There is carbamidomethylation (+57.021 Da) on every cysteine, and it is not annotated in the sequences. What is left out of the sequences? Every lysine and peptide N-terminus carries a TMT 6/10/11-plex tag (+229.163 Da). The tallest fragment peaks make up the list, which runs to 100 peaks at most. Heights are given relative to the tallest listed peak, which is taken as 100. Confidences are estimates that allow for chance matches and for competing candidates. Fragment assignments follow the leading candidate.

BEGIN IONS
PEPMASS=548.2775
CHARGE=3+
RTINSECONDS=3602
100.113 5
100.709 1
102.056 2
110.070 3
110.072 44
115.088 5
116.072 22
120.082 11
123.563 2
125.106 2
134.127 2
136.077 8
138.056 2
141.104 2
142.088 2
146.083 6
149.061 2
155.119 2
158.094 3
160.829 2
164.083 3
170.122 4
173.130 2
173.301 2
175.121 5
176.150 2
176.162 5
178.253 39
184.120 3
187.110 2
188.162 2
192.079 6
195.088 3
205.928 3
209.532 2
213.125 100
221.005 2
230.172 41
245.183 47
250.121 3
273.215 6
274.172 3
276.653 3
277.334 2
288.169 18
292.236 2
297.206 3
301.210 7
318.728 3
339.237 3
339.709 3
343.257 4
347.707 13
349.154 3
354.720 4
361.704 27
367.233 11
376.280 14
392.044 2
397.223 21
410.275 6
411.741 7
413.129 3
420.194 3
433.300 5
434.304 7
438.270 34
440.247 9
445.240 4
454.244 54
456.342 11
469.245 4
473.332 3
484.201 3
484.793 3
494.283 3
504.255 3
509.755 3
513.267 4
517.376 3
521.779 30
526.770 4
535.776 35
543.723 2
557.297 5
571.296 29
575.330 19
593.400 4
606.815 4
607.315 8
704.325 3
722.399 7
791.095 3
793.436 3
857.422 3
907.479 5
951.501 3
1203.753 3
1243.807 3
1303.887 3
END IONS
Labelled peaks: 110.07 = immonium H; 116.07 = y1; 120.08 = immonium F; 136.08 = immonium Y; 213.13 = y2; 230.17 = whole tag; 273.22 = a1; 288.17 = b3++; 301.21 = b1; 349.15 = int. ANY; 361.70 = b4++; 397.22 = b5++; 410.28 = a2; 420.19 = int. ANYA; 438.27 = b2; 445.24 = b6-H2O++; 454.24 = b6++; 526.77 = b7-H2O++; 535.78 = b7++; 571.30 = b8++; 575.33 = b3; 606.82 = b9++; 722.40 = b4; 793.44 = b5; 857.42 = y9-CH4SO; 907.48 = b6
Best hit: AHHFANYAAAM(ox)PP (very high)
Modifications: oxidation on M11 | Explained intensity: 57% | Backbone bonds with an ion: 11 of 12 | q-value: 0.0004 | Source protein: Reductive dehalogenase (Dhaf_0713, B8FVZ1) | Residues: 277-289 | Organism: Desulfitobacterium hafniense | Observed mass: 1641.811 Da | Termini: one end was not made by the enzyme | Stretches of unproven order: A10-M11

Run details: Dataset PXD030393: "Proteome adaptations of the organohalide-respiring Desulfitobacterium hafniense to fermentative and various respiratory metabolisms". The sample derives from Desulfitobacterium hafniense DCB-2. Sample details: strain: DCB-2; material: cells; extract: OFF-Gel peptide fraction; fraction: 09. The protease here was trypsin. Mass spectrometer Orbitrap Fusion Lumos, fragmentation HCD.